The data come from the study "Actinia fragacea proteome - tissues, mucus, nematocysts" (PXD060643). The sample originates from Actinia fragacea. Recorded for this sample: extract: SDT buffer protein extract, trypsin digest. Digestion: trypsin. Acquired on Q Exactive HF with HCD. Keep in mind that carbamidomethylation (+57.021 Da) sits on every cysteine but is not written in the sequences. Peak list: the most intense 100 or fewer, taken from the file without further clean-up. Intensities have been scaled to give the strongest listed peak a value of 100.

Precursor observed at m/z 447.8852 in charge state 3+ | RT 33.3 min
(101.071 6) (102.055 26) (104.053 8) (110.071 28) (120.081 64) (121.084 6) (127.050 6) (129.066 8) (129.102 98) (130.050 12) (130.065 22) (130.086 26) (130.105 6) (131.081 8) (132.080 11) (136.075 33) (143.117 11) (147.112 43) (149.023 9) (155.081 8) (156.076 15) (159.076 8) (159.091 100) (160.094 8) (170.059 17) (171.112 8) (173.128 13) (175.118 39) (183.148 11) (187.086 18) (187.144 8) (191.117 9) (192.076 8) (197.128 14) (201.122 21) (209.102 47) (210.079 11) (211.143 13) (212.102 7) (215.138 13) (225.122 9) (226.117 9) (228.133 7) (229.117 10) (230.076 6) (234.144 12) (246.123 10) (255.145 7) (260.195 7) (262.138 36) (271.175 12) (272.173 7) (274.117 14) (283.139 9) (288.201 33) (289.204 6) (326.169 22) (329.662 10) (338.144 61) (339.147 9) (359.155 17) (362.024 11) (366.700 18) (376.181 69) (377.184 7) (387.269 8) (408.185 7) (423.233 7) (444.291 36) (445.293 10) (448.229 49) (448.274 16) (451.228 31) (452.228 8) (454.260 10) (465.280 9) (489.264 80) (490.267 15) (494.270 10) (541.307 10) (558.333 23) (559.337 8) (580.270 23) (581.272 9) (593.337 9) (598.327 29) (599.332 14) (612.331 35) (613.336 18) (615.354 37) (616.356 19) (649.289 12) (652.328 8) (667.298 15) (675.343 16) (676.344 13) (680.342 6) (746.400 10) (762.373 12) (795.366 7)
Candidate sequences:
1. AHELESWINDK [0.99]
Modified residues: none | Elemental formula: C59H88N16O20 | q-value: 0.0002 | Peptide ends: one end was not made by the enzyme | Order taken from the database: A1-H2
Peak identities:
102.055,E immonium
110.071,H immonium
129.102,y(1)-H2O
130.086,y(1)-NH3
147.112,y(1)
159.091,W immonium
160.094,W immonium+i
209.102,b(2)
226.117,b(4)^2
262.138,y(2)
329.662,y(5)-NH3^2
338.144,b(3)
339.147,b(3)+i
359.155,y(3)-NH3
376.181,y(3)
377.184,y(3)+i
423.233,a(4)
451.228,b(4)
452.228,b(4)+i
489.264,y(4)
490.267,y(4)+i
580.270,b(5)
581.272,b(5)+i
649.289,b(6)-H2O
667.298,b(6)
675.343,y(5)
676.344,y(5)+i
762.373,y(6)